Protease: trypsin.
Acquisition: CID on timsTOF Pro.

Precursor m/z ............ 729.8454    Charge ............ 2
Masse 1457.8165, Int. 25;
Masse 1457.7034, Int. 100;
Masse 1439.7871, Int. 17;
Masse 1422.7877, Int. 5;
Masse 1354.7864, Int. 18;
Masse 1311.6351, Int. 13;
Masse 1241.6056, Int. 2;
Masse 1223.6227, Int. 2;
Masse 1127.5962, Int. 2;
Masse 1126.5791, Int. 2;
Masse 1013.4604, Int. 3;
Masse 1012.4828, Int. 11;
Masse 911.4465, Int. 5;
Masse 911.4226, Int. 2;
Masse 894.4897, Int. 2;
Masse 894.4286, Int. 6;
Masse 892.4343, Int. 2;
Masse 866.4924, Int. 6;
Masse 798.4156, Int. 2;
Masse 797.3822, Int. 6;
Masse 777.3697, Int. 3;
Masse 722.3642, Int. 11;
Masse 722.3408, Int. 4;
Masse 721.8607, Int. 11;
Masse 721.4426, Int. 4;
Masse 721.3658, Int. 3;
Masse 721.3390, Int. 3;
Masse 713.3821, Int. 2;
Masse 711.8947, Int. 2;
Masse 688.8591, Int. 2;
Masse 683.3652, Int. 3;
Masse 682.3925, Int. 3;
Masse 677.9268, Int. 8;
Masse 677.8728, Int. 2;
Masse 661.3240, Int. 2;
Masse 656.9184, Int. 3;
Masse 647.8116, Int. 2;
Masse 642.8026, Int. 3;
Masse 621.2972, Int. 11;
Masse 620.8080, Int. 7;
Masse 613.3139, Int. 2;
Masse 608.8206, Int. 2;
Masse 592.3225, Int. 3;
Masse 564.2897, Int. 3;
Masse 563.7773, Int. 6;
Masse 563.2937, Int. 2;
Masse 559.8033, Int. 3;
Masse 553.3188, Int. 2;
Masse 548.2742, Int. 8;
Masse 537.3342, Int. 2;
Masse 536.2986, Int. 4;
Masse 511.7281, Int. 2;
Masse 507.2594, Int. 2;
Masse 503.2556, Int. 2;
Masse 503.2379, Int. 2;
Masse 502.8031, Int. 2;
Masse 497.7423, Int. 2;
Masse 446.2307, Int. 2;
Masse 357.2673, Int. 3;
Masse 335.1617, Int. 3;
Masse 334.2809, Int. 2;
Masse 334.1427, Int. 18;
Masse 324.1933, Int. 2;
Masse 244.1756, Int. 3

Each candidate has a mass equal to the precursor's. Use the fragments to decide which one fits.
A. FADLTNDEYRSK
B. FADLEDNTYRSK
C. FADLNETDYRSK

A fits best. Ion types: b and y; matched: 7 for A, 4 for B and 4 for C.

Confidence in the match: 0.99
What each peak is: 334.14 [b_3]; 1311.64 [y_11]; 1012.48 [y_8]; 548.27 [b_5]; 620.81 [y_10++]; 797.38 [y_6]; 721.34 [precursor-NH3++]; 553.32 [y_4]; 911.42 [y_7]; 497.74 [y_8-H2O++]; 647.81 [y_11-NH3++]; 563.29 [y_9++]